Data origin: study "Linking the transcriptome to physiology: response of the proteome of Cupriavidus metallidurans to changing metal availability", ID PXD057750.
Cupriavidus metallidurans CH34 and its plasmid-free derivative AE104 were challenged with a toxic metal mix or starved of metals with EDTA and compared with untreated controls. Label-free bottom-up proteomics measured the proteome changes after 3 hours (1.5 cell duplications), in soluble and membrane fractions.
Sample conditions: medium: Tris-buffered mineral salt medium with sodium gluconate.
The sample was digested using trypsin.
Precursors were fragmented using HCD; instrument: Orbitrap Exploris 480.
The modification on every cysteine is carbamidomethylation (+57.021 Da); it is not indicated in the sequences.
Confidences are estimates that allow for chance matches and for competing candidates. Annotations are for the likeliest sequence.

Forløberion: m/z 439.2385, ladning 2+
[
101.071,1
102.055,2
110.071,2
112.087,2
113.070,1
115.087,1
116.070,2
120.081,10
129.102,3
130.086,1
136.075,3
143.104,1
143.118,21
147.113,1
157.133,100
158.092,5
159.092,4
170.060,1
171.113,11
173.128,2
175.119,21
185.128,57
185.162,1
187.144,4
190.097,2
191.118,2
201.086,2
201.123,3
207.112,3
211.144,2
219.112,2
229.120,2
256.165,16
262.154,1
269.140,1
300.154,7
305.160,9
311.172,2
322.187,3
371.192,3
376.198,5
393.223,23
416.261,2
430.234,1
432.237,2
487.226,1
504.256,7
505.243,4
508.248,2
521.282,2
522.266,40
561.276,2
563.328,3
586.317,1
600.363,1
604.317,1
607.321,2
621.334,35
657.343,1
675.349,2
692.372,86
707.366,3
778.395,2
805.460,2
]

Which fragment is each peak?
Q immonium: 101.071
R-NH3 immonium: 112.087
F immonium: 120.081
a(2): 143.118
y(1)-NH3: 158.092
W immonium: 159.092
b(2): 171.113
y(1): 175.119
y(3)-NH3: 376.198
y(3): 393.223
precursor-H2O++: 430.234
y(4)-NH3: 504.256
y(4): 521.282
y(5): 707.366
y(6): 778.395

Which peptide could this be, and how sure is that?
VAWQFAR - good; or VAWQAFR - speculative
These differ by one swap of neighbours.
Probably co-isolated: ALAVEAFR/2 at m/z 438.75, with b(2) 185.128, b(3) 256.165, y(2) 322.187, y(4) 522.266, y(5) 621.334, y(6) 692.372, y(7) 805.460